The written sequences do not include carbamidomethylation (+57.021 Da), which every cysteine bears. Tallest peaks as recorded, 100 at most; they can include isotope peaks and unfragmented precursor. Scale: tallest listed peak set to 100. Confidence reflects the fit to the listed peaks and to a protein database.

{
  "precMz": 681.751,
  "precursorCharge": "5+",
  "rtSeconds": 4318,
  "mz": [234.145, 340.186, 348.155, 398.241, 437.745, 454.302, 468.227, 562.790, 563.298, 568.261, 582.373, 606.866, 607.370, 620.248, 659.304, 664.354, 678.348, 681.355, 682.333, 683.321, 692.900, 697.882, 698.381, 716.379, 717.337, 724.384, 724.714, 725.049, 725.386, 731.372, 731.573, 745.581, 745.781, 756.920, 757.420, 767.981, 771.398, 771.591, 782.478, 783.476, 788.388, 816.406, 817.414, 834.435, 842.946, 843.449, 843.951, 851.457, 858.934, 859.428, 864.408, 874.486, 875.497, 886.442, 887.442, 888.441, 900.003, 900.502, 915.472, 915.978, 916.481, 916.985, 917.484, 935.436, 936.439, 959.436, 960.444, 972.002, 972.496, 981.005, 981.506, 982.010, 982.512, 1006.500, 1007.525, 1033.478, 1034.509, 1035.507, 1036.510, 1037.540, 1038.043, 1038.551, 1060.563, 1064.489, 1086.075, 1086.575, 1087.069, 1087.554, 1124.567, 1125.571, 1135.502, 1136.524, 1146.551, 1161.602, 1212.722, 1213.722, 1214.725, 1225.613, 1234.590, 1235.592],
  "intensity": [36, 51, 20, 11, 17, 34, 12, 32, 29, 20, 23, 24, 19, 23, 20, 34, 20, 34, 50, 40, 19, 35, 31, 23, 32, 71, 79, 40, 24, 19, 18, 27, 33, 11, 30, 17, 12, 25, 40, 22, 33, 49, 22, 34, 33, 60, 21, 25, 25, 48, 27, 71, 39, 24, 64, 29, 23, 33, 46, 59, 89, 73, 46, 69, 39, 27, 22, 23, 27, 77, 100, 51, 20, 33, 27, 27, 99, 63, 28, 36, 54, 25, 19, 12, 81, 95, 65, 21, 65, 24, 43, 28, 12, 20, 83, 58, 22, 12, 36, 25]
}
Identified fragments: y2 +SK (234.145); y6 (664.354); y8 +PI (874.486); y8 2+ (437.745); y11 +PLK (1212.722); y11 2+ (606.866); y13 2+ +YH (756.920); y15 2+ +GD (842.946); y16 2+ +F (916.481); y17 2+ +E (981.005); y18 2+ +L (1037.540); y19 2+ +P (1086.075); y19 3+ (724.384); y20 3+ +V (757.420); b3 +AEF (348.155); b8 (935.436); b8 2+ (468.227); b9 +E (1064.489); b10 +A (1135.502); b10 2+ (568.261); b11 +V (1234.590); y15-NH3 2+ (834.435); y17-H2O 2+ (972.002); b20-H2O 2+ (1136.524); precursor-NH3 5+ (678.348); PLE internal (340.186); PLEFGD internal (659.304); y11 2+ M+1 (607.370); y19 3+ M+1 (724.714); y19 3+ M+2 (725.049); y19 3+ M+3 (725.386); y15 2+ M+1 (843.449); y15 2+ M+2 (843.951); y8 M+1 (875.497); y16 2+ M+1 (916.985); y16 2+ M+2 (917.484); b8 M+1 (936.439); y17-H2O 2+ M+1 (972.496); y17 2+ M+1 (981.506); y17 2+ M+2 (982.010); y17 2+ M+3 (982.512); y18 2+ M+1 (1038.043); y18 2+ M+2 (1038.551); y19 2+ M+1 (1086.575); y19 2+ M+2 (1087.069); y11 M+1 (1213.722); y11 M+2 (1214.725); b11 M+1 (1235.592)
Possible peptides: {"AEFASCRLEAVPLEFGDYHPLKPITVTESK": "near certain"}
PTMs: only the fixed ones
Molecular formula: C154H238N38O47S
Calculated mass: 3403.7122 Da
Intensity explained: 56%
Bond coverage: 14 of 29
Protein match: VPS35 endosomal protein-sorting factor-like (VPS35L, Q7Z3J2)
Protein positions: 15-44
Protein's organism: Homo sapiens
Measured neutral mass: 3403.719 Da
Residues whose order the peaks leave open: A1-F3, A4-L8, G16-D17, Y18-H19, P20-K22, P23-I24, T25-E28, S29-K30

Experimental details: The sample analysed here came from Homo sapiens. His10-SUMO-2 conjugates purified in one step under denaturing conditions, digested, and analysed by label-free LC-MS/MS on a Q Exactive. Proteins were cut into peptides with trypsin. Fragment ions were generated by HCD.